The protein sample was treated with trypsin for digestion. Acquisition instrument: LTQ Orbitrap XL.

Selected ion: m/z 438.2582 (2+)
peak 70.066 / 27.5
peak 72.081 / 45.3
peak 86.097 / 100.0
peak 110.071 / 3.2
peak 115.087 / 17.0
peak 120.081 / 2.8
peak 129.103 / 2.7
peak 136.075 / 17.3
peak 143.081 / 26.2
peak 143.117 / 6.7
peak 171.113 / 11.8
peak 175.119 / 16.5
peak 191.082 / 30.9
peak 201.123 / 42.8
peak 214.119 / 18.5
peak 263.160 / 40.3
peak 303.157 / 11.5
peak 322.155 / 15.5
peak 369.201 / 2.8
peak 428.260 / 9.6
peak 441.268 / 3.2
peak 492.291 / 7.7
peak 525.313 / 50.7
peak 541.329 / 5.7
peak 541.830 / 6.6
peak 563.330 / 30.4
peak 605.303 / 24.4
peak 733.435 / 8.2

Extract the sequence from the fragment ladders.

Charge 2+ and m/z 438.2582 put the neutral mass of the precursor at 874.502 Da.

Reading the y ions from the C-terminus, with water plus a proton (19.018) as the start:
y1 175.119: +156.101 = R
y(n) 492.291: +317.172 = an open gap
y(n) 563.330: +71.039 = A
y(n) 733.435: +170.105 = a gap that fits A + V, or G + L/I (order open)
Delta mass, final y ion to intact peptide (MH+): 142.07 = a gap consistent with A + A

From the N-terminus, the b series, with one proton (1.007) as its origin:
b2 143.081: +142.074 = a gap consistent with A + A
b3 214.119: +71.038 = A

Given the precursor mass, the b ion at 214.119 and the y ion at 563.330 break bonds that are 99.07 apart: V

That gives <142.074>AVA<317.172>R; these steps do not settle the rest.

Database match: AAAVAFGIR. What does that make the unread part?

- AA: calculated 142.074, observed 142.074
- FGI: calculated 317.174, observed 317.172
Calculated mass 874.502 Da; observed 874.502 Da.

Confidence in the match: 99%
Ion assignments: 175.119 (y1); 492.291 (y4); 563.330 (y5); 733.435 (y7); 143.081 (b2); 214.119 (b3); 115.087 (a2); 143.117 (int(AV-28)); 171.113 (int(AV)); 72.081 (immonium V); 86.097 (immonium L/I); 120.081 (immonium F)